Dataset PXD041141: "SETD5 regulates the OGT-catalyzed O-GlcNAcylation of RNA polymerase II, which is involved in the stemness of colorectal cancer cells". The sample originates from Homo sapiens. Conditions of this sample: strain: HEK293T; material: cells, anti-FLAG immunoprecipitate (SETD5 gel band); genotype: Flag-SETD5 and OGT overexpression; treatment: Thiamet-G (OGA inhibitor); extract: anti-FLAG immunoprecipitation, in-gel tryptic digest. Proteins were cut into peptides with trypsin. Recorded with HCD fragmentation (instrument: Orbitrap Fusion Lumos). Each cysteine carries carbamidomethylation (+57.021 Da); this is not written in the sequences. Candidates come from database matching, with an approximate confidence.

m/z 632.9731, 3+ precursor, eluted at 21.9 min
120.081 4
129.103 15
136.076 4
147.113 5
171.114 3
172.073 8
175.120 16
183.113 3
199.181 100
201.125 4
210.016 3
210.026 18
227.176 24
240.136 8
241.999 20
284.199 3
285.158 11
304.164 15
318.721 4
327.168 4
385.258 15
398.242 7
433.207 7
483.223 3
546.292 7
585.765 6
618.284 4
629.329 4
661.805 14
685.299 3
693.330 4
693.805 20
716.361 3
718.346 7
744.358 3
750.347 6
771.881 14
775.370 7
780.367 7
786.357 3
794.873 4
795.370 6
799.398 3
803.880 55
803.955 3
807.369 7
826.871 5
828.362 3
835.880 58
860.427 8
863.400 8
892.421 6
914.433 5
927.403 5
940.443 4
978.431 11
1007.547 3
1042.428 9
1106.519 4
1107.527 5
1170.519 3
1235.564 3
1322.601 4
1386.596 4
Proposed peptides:
* LIGNLSEKDM(+15.99)SM(+15.99)LEER, 99%
PTMs: oxidation on M10 and oxidation on M12
Elemental formula: C77H133N21O30S2
Precursor error: +0.3 ppm
Bond coverage: 14 of 15
Residues the ladder does not order: S6-E7
Fragment ions: 199.181 [a2], 835.880 [y14(2+)], 803.880 [y14-64(2+)], 227.176 [b2], 693.805 [y11(2+)], 175.120 [y1], 304.164 [y2], 661.805 [y11-64(2+)], 285.158 [internal-IGN], 978.431 [y8-64], 1042.428 [y8], 172.073 [internal-GN], 863.400 [y7-64], 860.427 [y15-64(2+)], 398.242 [b4], 780.367 [y6], 807.369 [y13(2+)], 546.292 [y4], 775.370 [y13-64(2+)], 718.346 [y12-64(2+)], 433.207 [y3], 585.765 [y9(2+)], 750.347 [y12(2+)], 892.421 [y15(2+)], 927.403 [y7], 826.871 [y14-18(2+)], 1107.527 [y9-64 iso1], 629.329 [y5-64], 1106.519 [y9-64], 1386.596 [y11], 1322.601 [y11-64], 693.330 [y5], 201.125 [internal-LS], 716.361 [y6-64], 183.113 [internal-LS-18], 1170.519 [y9], 284.199 [b3], 171.114 [internal-IG], 1235.564 [y10-64]